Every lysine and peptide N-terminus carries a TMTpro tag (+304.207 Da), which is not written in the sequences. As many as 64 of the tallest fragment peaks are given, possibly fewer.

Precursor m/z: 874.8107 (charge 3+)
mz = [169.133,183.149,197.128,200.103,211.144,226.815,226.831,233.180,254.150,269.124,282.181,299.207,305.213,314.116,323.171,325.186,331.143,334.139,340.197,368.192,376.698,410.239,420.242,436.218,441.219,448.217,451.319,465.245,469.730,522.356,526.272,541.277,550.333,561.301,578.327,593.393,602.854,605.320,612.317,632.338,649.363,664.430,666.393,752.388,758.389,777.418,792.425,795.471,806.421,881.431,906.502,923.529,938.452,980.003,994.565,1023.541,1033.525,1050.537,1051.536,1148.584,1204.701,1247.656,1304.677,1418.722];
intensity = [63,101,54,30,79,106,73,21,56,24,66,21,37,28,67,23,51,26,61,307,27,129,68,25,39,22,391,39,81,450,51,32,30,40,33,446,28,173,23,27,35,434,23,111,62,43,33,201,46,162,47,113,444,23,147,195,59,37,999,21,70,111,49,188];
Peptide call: DGQFEGLPVGNPIAQMAAAK (99%)
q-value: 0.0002
Protein match: Uncharacterized protein (Bd1327, Q6MND1)
Residues: 146-165
Observed mass: 2621.410 Da
Order not shown by the fragments: G2-Q3, P12-I13
Fragment ions: 169.133: int(PV-28), 183.149: int(LP-28), 197.128: int(PV), 200.103: int(AQ), 211.144: int(LP), 254.150: int(PVG), 269.124: int(GNP), 282.181: int(PIA), 305.213: whole tag, 325.186: int(NPI), 331.143: int(AQM), 334.139: int(FEG), 368.192: int(PVGN), 410.239: int(PIAQ), 420.242: b1, 451.319: y1, 465.245: int(PVGNP), 522.356: y2, 541.277: int(PIAQM), 578.327: int(PVGNPI), 593.393: y3, 602.854: y9^2, 605.320: b3, 612.317: int(PIAQMA), 664.430: y4, 752.388: b4, 795.471: y5, 881.431: b5, 906.502: y6-17, 923.529: y6, 938.452: b6, 994.565: y7, 1023.541: a7, 1033.525: b7-18, 1051.536: b7, 1148.584: b8, 1204.701: y9, 1247.656: b9, 1304.677: b10, 1418.722: b11

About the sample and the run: Sample from Bdellovibrio bacteriovorus HD100. For digestion, trypsin was used. Recorded on Orbitrap Fusion Lumos.